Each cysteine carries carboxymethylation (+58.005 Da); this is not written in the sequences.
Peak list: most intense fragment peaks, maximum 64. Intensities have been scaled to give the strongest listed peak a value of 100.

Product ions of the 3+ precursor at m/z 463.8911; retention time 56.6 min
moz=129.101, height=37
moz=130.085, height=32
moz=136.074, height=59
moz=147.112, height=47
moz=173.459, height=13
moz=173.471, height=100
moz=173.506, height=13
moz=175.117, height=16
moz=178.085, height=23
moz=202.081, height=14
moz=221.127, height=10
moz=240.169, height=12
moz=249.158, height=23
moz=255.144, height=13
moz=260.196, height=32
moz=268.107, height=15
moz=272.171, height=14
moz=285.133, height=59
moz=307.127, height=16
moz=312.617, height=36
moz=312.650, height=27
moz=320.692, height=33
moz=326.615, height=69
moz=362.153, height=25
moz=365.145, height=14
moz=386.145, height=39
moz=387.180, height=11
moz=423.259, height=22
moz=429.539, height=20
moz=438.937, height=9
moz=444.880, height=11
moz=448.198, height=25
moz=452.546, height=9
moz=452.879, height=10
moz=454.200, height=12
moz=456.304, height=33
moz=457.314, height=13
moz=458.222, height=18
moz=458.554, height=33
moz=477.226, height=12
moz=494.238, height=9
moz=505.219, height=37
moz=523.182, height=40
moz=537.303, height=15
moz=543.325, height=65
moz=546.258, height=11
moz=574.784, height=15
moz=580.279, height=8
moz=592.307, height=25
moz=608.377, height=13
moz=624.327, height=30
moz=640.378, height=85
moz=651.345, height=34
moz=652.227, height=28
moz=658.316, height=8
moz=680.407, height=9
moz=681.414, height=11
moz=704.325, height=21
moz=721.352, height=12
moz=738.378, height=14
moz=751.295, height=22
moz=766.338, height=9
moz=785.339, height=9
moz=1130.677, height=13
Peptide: FHYGFNSNYLK (confident)
Modified residues: none
Calculated mass: 1388.6513 Da
Cleavages seen: 9 of 10
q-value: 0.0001
Precursor neutral mass: 1388.651 Da
Ions assigned:
y1-H2O: 129.101
y1-NH3: 130.085
Y immonium: 136.074
y1: 147.112
y2: 260.196
b2: 285.133
SNY internal: 365.145
y3: 423.259
b3: 448.198
precursor-NH3^3: 458.222
a4: 477.226
b4: 505.219
y4: 537.303
y5: 624.327
y6-NH3: 721.352
y6: 738.378
b6: 766.338

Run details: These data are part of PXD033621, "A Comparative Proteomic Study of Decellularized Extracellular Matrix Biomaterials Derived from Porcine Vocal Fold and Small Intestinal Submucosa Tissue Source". The sample comes from Sus scrofa. Sample conditions: material: vocal fold; treatment: native (not decellularized). Protease used: trypsin. Instrument used: Orbitrap Fusion.